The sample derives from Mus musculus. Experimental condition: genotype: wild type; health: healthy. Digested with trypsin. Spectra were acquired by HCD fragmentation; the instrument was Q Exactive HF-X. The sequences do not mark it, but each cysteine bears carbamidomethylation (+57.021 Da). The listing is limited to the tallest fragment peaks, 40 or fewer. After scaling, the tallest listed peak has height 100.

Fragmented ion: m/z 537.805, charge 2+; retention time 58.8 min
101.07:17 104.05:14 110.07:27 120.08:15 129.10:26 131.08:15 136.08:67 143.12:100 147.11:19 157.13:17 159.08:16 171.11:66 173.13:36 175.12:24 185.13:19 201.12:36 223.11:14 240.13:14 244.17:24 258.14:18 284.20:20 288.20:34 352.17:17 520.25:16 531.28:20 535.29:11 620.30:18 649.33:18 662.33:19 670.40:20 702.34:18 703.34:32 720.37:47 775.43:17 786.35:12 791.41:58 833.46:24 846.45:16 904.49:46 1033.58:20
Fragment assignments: 147.11 -> y1 | 535.29 -> y5 | 649.33 -> y6 | 720.37 -> y7 | 791.41 -> y8 | 904.49 -> y9 | 171.11 -> b2 | 284.20 -> b3 | 129.10 -> y1-H2O | 703.34 -> y7-NH3 | 352.17 -> y7-NH3^2+ | 143.12 -> a2 | 157.13 -> int(LA-CO) | 185.13 -> int(LA) | 104.05 -> Imm-M
Candidate: AVLAANGSMLK
P(correct): 0.99
Other possibilities: none found
Formula: C46H83N13O14S; Monoisotopic mass: 1073.5903 Da; Bonds covered: 6 of 10